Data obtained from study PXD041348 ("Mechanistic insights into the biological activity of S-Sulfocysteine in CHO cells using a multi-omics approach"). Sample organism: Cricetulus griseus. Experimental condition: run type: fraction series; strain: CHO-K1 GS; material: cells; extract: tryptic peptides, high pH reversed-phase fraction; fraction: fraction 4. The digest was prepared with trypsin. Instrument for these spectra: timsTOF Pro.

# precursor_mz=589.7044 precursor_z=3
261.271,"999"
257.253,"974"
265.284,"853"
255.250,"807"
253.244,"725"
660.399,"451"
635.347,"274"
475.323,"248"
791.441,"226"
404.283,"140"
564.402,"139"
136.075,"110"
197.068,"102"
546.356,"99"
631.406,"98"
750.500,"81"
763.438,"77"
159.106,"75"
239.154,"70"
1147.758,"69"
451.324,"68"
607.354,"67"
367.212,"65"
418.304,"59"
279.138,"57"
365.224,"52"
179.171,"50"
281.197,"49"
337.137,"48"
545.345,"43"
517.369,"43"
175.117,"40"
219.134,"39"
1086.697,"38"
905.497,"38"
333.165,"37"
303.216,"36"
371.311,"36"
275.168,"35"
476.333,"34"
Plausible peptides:
1. [TMTpro]-LGANMLISVLK[TMTpro] (confidence 0.99)
Elemental formula: C68[13C]14H145N15[15N]4O20S | Calculated mass: 1766.0985 Da | Share of listed intensity explained: 19% | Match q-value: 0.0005 | Measured neutral mass: 1766.091 Da
Assigned peaks: y1 = 451.324, y2 = 564.402, y4 = 750.500, b1 = 418.304, b2 = 475.323, b3 = 546.356, b4 = 660.399, b5 = 791.441, y7-H2O++ = 545.345